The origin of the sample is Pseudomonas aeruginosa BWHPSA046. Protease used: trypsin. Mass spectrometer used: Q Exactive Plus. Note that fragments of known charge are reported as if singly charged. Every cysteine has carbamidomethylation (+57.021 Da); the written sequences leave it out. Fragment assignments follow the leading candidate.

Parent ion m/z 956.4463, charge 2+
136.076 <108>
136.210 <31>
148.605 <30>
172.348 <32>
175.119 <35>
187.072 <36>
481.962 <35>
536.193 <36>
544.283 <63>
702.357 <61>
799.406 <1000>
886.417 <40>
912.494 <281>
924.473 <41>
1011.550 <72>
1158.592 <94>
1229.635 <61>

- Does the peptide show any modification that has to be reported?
  Yes. Modification list: oxidation on M8.

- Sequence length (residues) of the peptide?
  Peptide length = 19 residues.

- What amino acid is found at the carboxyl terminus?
  Arginine (R).

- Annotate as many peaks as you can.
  {"799.406": "y(9)", "912.494": "y(10)", "136.076": "imm. Y", "1158.592": "y(12)", "1011.550": "y(11)", "544.283": "y(6)", "702.357": "y(8)", "1229.635": "y(13)", "536.193": "b(5)", "187.072": "int. GE", "175.119": "y(1)"}

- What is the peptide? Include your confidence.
  YGGEEFAM(ox)VLPGTSPGGAR [near certain]

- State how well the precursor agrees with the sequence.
  theoretical_mz=956.4489; error=-2.7 ppm.

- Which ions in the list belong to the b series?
  b5.

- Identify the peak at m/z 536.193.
  m/z 536.193 represents b(5), namely the first 5 residues (YGGEE), charge 1+.